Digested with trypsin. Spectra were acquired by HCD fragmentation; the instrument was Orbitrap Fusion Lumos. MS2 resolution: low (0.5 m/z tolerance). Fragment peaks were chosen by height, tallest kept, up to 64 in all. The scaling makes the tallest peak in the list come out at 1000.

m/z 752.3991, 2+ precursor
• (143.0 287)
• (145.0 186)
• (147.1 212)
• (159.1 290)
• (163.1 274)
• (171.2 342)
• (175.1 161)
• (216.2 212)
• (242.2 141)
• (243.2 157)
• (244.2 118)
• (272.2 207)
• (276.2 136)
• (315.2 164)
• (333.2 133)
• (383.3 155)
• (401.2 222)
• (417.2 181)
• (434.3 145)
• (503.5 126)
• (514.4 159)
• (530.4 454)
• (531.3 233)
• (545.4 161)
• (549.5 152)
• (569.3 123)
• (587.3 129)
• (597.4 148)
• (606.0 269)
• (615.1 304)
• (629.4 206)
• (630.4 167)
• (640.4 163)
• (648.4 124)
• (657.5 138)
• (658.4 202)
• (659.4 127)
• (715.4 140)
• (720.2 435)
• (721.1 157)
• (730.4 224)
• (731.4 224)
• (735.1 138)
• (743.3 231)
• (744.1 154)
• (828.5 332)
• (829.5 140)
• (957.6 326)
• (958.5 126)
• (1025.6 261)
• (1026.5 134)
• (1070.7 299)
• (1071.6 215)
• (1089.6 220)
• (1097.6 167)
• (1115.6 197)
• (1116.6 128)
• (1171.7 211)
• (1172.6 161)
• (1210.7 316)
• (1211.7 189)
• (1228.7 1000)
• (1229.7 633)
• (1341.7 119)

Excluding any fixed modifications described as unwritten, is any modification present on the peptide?
No, there is none to report.

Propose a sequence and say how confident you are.
IKEEGTGIELTGIGS [0.99]

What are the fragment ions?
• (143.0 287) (?)
• (145.0 186) (y2-H2O)
• (147.1 212) (?)
• (159.1 290) (?)
• (163.1 274) (y2)
• (171.2 342) (?)
• (175.1 161) (?)
• (216.2 212) (?)
• (242.2 141) (b2)
• (243.2 157) (?)
• (244.2 118) (?)
• (272.2 207) (?)
• (276.2 136) (y3)
• (315.2 164) (y4-H2O)
• (333.2 133) (y4)
• (383.3 155) (?)
• (401.2 222) (?)
• (417.2 181) (y5-NH3)
• (434.3 145) (y5)
• (503.5 126) (?)
• (514.4 159) (?)
• (530.4 454) (?)
• (531.3 233) (?)
• (545.4 161) (?)
• (549.5 152) (?)
• (569.3 123) (?)
• (587.3 129) (?)
• (597.4 148) (?)
• (606.0 269) (?)
• (615.1 304) (b12++)
• (629.4 206) (?)
• (630.4 167) (?)
• (640.4 163) (b6-H2O)
• (648.4 124) (?)
• (657.5 138) (?)
• (658.4 202) (b6)
• (659.4 127) (?)
• (715.4 140) (b7)
• (720.2 435) (?)
• (721.1 157) (?)
• (730.4 224) (?)
• (731.4 224) (?)
• (735.1 138) (?)
• (743.3 231) (prec-H2O++)
• (744.1 154) (?)
• (828.5 332) (b8)
• (829.5 140) (b8 13C)
• (957.6 326) (b9)
• (958.5 126) (b9 13C)
• (1025.6 261) (?)
• (1026.5 134) (?)
• (1070.7 299) (b10)
• (1071.6 215) (b10 13C)
• (1089.6 220) (?)
• (1097.6 167) (?)
• (1115.6 197) (y12-H2O)
• (1116.6 128) (y12-H2O 13C)
• (1171.7 211) (b11)
• (1172.6 161) (b11 13C)
• (1210.7 316) (b12-H2O)
• (1211.7 189) (?)
• (1228.7 1000) (b12)
• (1229.7 633) (b12 13C)
• (1341.7 119) (b13)

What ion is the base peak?
mz=1228.7; ion=b12; description=the first 12 residues (IKEEGTGIELTG), charge 1+